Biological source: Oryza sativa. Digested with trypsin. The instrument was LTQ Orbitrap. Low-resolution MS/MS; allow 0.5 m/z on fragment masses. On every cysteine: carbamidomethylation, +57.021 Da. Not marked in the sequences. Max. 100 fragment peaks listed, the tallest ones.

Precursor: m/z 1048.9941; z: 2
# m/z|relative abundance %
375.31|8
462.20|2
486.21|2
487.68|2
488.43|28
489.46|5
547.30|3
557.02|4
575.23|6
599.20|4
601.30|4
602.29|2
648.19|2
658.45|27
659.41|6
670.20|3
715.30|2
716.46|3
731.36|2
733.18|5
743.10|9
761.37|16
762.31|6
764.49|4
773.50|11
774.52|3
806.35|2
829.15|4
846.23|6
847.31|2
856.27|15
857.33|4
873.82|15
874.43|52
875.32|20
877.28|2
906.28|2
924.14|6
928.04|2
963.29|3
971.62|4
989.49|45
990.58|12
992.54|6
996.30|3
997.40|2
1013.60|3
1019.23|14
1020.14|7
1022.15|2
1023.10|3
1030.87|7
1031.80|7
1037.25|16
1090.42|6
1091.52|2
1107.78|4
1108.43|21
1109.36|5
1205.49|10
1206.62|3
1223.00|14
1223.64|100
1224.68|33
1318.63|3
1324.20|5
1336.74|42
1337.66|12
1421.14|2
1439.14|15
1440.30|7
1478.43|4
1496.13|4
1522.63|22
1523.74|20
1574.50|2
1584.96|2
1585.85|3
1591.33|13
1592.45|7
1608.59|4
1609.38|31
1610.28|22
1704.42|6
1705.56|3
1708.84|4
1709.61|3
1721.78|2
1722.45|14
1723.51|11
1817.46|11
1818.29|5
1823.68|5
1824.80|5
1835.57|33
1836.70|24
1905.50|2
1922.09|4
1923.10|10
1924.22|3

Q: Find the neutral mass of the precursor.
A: 2095.974 Da, calculated as (m/z − 1.00728) × 2.

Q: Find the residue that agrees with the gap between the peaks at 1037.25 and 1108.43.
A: Peak-to-peak difference 71.18; matches alanine (A), residue mass 71.04.

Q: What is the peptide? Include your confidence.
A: ICDGEWLYADTDGILISR, high

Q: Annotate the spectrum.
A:
375.31 y3+
488.43 y4+
489.46 y4+ 13C
547.30 a5+
557.02 b5-H2O+
575.23 b5+
601.30 y5+
658.45 y6+
659.41 y6+ 13C
733.18 a6+
743.10 b6-H2O+
761.37 b6+
762.31 b6+ 13C
773.50 y7+
774.52 y7+ 13C
856.27 b7-H2O+
857.33 b7-H2O+ 13C
874.43 y8+ or b7+
971.62 y9-H2O+
989.49 y9+
990.58 y9+ 13C
992.54 y17++
1019.23 b8-H2O+
1020.14 b8-H2O+ 13C
1037.25 b8+
1090.42 b9-H2O+
1091.52 b9-H2O+ 13C
1108.43 b9+
1109.36 b9+ 13C
1205.49 b10-H2O+ or y11-H2O+
1223.64 y11+
1224.68 y11+ 13C
1318.63 y12-H2O+
1336.74 y12+
1337.66 y12+ 13C
1478.43 b13-H2O+
1522.63 y13+
1523.74 y13+ 13C
1609.38 b14+
1610.28 b14+ 13C
1708.84 y15+
1835.57 b16+
1836.70 b16+ 13C